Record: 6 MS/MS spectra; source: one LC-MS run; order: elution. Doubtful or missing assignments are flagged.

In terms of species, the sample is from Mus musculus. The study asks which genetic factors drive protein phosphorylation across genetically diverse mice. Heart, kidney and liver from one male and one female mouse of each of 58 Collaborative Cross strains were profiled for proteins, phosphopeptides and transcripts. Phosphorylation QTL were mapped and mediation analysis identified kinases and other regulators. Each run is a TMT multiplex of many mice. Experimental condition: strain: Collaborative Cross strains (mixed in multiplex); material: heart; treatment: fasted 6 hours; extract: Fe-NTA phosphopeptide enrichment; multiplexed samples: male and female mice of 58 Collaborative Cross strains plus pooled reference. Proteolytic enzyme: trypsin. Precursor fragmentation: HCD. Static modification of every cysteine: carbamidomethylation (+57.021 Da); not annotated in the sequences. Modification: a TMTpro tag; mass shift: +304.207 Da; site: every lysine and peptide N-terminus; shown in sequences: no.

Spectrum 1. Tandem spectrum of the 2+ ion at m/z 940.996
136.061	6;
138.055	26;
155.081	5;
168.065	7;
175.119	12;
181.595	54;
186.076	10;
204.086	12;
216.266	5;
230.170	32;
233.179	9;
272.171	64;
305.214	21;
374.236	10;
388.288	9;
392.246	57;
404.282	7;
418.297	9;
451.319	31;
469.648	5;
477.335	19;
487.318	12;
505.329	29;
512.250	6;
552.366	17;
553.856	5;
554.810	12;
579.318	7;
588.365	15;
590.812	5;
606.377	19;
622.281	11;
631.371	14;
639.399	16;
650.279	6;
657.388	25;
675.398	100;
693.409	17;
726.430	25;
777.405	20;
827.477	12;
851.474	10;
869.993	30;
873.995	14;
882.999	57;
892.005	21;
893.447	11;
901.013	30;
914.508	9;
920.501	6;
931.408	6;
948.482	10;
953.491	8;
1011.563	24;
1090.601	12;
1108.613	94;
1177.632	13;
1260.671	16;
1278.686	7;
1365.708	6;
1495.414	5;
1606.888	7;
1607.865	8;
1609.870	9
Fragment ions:
* 451.319 = y_1
* 552.366 = y_2
* 639.399 = y_3
* 726.430 = y_4
* 827.477 = y_5
* 914.508 = y_6
* 1011.563 = y_7
* 1108.613 = y_8
* 554.810 = y_8++
* 392.246 = b_1
* 505.329 = b_2
* 606.377 = b_3
* 1090.601 = y_8-H2O
* 1177.632 = y_9-H3PO4
* 1278.686 = y_10-H3PO4
* 487.318 = b_2-H2O
* 588.365 = b_3-H2O
* 675.398 = b_4-H3PO4
* 477.335 = a_2
* 892.005 = p-H3PO4++
* 305.214 = tag ion
Shortlist:
- SITS[+79.9663]PPSTSSTK	almost certain
Backbone bonds with an ion: 11 of 11 | From protein: Nuclear factor 1 X-type (Nfix, P70257)

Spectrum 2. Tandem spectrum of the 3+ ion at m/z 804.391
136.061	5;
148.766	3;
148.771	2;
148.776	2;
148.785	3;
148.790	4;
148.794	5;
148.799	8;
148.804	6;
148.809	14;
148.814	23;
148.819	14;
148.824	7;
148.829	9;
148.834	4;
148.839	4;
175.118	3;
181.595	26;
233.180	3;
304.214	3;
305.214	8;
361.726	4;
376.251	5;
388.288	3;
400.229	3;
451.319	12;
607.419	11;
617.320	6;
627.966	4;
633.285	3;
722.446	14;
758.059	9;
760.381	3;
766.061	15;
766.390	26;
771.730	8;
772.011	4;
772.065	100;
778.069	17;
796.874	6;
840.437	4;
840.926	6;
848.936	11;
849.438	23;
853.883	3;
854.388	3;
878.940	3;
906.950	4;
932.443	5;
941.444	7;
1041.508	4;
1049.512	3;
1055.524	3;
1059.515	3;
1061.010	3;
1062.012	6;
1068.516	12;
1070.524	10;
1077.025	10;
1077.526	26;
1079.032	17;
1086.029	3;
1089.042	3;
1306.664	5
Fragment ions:
* 451.319 = y_1
* 607.419 = y_2
* 304.214 = y_2++
* 722.446 = y_3
* 361.726 = y_3++
* 1306.664 = y_8
* 848.936 = y_11++
* 376.251 = b_1
* 617.320 = b_4-H3PO4
* 853.883 = b_13-H3PO4++
* 771.730 = p-H3PO4+++
* 305.214 = tag ion
* 849.438 = y_11++ isotope
* 854.388 = b_13-H3PO4++ isotope
Shortlist:
- AGS[+79.9663]DSFRPGEWDDRK	highly likely
Backbone bonds with an ion: 6 of 14 | From protein: Protein lifeguard 3 (Tmbim1, Q8BJZ3)

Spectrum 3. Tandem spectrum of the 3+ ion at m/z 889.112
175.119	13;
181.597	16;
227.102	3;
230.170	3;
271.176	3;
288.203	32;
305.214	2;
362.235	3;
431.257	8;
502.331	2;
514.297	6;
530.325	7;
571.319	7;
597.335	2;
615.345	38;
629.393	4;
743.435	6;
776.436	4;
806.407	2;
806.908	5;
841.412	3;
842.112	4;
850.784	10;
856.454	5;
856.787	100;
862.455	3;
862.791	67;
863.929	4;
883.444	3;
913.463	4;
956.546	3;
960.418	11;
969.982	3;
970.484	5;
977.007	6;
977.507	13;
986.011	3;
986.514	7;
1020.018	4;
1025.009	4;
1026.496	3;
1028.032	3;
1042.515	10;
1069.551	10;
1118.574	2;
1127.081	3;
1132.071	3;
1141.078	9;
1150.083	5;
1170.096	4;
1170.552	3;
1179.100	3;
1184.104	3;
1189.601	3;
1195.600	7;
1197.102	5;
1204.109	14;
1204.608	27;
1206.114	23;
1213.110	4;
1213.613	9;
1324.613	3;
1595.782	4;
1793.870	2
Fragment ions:
* 175.119 = y_1
* 288.203 = y_2
* 514.297 = y_4
* 615.345 = y_5
* 1042.515 = y_9
* 806.407 = y_14++
* 969.982 = y_17++
* 362.235 = b_1
* 841.412 = b_5
* 271.176 = y_2-NH3
* 597.335 = y_5-H2O
* 431.257 = b_2-H3PO4
* 530.325 = b_3-H3PO4
* 629.393 = b_4-H3PO4
* 743.435 = b_5-H3PO4
* 956.546 = b_7-H3PO4
* 977.007 = b_16-H3PO4++
* 856.454 = p-H3PO4+++
* 883.444 = p-NH3+++
* 305.214 = tag ion
* 970.484 = y_17++ isotope
* 977.507 = b_16-H3PO4++ isotope
Shortlist:
- GS[+79.9663]VVNVNPTNTRPQSDTPEIR	almost certain
Backbone bonds with an ion: 9 of 20

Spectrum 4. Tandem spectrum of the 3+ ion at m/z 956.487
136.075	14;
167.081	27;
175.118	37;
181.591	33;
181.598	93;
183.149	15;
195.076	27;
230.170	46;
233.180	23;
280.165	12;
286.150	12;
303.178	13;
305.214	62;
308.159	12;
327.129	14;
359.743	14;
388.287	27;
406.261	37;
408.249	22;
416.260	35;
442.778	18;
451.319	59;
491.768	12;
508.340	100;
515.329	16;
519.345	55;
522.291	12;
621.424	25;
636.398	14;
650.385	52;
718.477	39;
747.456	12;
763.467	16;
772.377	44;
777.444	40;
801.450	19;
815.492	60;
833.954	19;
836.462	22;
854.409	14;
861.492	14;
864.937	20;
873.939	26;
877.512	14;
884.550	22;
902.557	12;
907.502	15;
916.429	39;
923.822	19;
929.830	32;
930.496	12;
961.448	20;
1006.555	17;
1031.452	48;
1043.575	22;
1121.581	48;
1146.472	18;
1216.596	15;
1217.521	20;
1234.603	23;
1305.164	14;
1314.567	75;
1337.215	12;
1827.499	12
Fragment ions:
* 175.118 = y_1
* 303.178 = y_2
* 416.260 = y_3
* 515.329 = y_4
* 916.429 = y_7
* 1031.452 = y_8
* 1146.472 = y_9
* 1217.521 = y_10
* 1314.567 = y_11
* 873.939 = y_12++
* 406.261 = b_1
* 519.345 = b_2
* 650.385 = b_3
* 763.467 = b_4
* 877.512 = b_5
* 1006.555 = b_6
* 1121.581 = b_7
* 777.444 = b_8++
* 861.492 = b_10++
* 286.150 = y_2-NH3
* 864.937 = y_12-H2O++
* 923.822 = p-H3PO4+++
* 136.075 = immonium Y
* 305.214 = tag ion
Shortlist:
- TLMLNEDKPADDY[+79.9663]SAVLQR	almost certain
Backbone bonds with an ion: 16 of 18 | From protein: Sarcalumenin (Srl, Q7TQ48)

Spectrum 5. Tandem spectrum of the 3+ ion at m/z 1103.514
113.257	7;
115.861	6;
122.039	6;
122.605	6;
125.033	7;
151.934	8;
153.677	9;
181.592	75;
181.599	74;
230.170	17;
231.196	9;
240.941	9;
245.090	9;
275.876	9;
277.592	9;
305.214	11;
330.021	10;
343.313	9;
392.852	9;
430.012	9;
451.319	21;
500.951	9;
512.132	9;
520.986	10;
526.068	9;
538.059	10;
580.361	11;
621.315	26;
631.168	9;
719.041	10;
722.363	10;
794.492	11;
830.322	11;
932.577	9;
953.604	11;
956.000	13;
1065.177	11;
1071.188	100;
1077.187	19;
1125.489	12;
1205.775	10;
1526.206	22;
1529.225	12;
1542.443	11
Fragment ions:
* 451.319 = y_1
* 580.361 = y_2
* 794.492 = y_4
* 621.315 = b_4
* 722.363 = b_5
* 956.000 = y_13-H3PO4++
* 305.214 = tag ion
Shortlist:
- GSGDTSNFDDYEEEEIRVS[+79.9663]ITEK	about even
- GSGDTS[+79.9663]NFDDYEEEEIRVSITEK	less likely
The peaks do not settle the modification site.
From protein: cAMP-dependent protein kinase catalytic subunit beta (Prkacb, P68181)

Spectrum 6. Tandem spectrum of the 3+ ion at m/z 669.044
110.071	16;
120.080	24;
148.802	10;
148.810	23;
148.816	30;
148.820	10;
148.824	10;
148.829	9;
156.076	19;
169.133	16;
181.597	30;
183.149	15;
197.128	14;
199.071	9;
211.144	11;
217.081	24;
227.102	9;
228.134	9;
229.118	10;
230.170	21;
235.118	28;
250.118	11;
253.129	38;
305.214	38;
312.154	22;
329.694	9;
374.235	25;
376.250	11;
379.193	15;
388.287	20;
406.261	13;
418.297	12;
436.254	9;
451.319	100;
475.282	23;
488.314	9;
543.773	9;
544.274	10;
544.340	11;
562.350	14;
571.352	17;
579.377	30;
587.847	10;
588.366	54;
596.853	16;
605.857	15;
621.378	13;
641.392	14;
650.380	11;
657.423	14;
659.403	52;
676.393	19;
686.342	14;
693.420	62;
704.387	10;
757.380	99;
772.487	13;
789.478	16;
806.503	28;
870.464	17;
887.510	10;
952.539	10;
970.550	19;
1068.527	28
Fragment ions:
* 451.319 = y_1
* 579.377 = y_2
* 693.420 = y_3
* 806.503 = y_4
* 406.261 = b_1
* 686.342 = b_3
* 757.380 = b_4
* 870.464 = b_5
* 562.350 = y_2-NH3
* 676.393 = y_3-NH3
* 789.478 = y_4-NH3
* 475.282 = b_2-H3PO4
* 588.366 = b_3-H3PO4
* 659.403 = b_4-H3PO4
* 772.487 = b_5-H3PO4
* 887.510 = b_6-H3PO4
* 1068.527 = b_7-H2O
* 199.071 = int. DT-H2O
* 217.081 = int. DT
* 228.134 = int. IN
* 229.118 = int. ID
* 305.214 = tag ion
Shortlist:
- TS[+79.9663]IAIDTIINQK	almost certain
Backbone bonds with an ion: 8 of 11 | From protein: ATP synthase F(1) complex subunit alpha, mitochondrial (Atp5f1a, Q03265)